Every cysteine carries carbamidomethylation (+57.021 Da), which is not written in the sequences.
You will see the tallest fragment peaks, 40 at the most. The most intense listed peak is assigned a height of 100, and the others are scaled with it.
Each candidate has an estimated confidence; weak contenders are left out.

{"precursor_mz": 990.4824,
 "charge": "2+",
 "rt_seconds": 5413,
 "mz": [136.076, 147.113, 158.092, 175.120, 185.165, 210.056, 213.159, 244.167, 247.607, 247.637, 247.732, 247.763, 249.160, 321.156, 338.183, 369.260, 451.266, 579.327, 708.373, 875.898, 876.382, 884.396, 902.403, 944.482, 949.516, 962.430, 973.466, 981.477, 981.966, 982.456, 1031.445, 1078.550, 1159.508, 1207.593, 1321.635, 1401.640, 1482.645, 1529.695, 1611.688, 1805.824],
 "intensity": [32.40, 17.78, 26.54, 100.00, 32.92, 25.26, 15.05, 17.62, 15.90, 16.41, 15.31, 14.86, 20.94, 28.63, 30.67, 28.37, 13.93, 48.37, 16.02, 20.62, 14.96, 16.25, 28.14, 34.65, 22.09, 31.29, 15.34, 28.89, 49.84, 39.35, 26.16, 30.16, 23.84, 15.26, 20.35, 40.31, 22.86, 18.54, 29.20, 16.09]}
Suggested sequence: VLRECN[+0.9840]EEQLEQIYR (fairly high, 95%)
Elemental formula: C83H134N24O30S
Precursor mass error: +4.2 ppm
Intensity explained: 72%
Backbone bonds with an ion: 12 of 14
Measured neutral mass: 1978.950 Da
Order taken from the database: V1-L2, C5-N6
Annotation:
175.120 y1
338.183 y2
451.266 y3
579.327 y4
708.373 y5
949.516 y7
1078.550 y8
1207.593 y9
1482.645 y11
1611.688 y12
884.396 y13²⁺
213.159 b2
369.260 b3
902.403 b7
1031.445 b8
1159.508 b9
1401.640 b11
1529.695 b12
1805.824 b14
158.092 y1-NH3
321.156 y2-NH3
875.898 y13-NH3²⁺
185.165 a2
981.477 precursor-H2O²⁺
981.966 precursor-NH3²⁺
136.076 imm(Y)

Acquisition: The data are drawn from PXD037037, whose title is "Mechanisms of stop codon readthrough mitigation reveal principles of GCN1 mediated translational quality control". Species listed for the study: Caenorhabditis elegans and Homo sapiens. Protease for the digest: trypsin. Acquired on Q Exactive HF with HCD.